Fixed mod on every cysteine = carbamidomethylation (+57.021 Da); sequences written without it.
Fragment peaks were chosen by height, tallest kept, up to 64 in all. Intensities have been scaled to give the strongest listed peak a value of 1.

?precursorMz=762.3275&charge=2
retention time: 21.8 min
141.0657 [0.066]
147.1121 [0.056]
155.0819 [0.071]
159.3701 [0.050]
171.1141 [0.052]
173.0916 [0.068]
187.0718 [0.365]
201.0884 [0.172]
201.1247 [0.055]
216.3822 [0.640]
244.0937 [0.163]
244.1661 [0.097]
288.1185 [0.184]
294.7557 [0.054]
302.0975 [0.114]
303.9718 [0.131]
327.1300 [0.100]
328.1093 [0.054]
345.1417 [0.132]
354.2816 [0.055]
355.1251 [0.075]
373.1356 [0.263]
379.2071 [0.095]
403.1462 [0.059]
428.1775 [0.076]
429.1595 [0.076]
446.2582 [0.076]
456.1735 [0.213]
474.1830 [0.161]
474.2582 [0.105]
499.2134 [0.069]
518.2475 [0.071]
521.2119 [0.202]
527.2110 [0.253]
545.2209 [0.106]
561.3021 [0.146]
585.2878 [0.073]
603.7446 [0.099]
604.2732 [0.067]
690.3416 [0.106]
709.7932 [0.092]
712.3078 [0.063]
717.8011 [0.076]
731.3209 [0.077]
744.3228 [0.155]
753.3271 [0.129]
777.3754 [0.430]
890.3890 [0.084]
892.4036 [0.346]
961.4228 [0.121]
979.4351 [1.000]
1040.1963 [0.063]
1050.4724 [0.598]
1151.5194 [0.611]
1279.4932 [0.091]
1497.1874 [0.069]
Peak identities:
m/z 155.0819: int. TA-H2O
m/z 173.0916: int. TA
m/z 187.0718: b2
m/z 201.0884: y2-H2O
m/z 244.0937: b3
m/z 288.1185: int. GET
m/z 302.0975: int. DGE
m/z 345.1417: a4
m/z 355.1251: b4-H2O
m/z 373.1356: b4
m/z 403.1462: int. DGET
m/z 456.1735: b5-H2O
m/z 474.1830: b5
m/z 527.2110: b6-H2O
m/z 545.2209: b6
m/z 561.3021: y5
m/z 603.7446: b12^2
m/z 690.3416: y6
m/z 717.8011: b14^2
m/z 753.3271: prec-H2O^2
m/z 777.3754: y7
m/z 892.4036: y8
m/z 961.4228: y9-H2O
m/z 979.4351: y9
m/z 1050.4724: y10
m/z 1151.5194: y11
Call: ADGETASDSESRVEA, high, 99%
Chemical formula: C58H94N18O30; Theoretical neutral mass: 1522.6383 Da; Error: +1.4 ppm; Matched intensity: 67%; From protein: Phosphatidate cytidylyltransferase 2 (CDS2, A0JNC1); Residues: 27-41; Taxon: Bos taurus; Measured neutral mass: 1522.640 Da; Peptide ends: one end was not made by the enzyme; Order taken from the database: A1-D2, S11-R12, V13-E14

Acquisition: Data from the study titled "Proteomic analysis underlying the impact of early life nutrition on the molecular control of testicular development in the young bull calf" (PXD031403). The sample was obtained from Bos taurus. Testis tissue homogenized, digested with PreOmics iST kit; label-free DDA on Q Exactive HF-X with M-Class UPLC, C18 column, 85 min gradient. Conditions of this sample: material: testes parenchyma. Proteins were subjected to digestion with trypsin. Tandem mass spectra were obtained by HCD.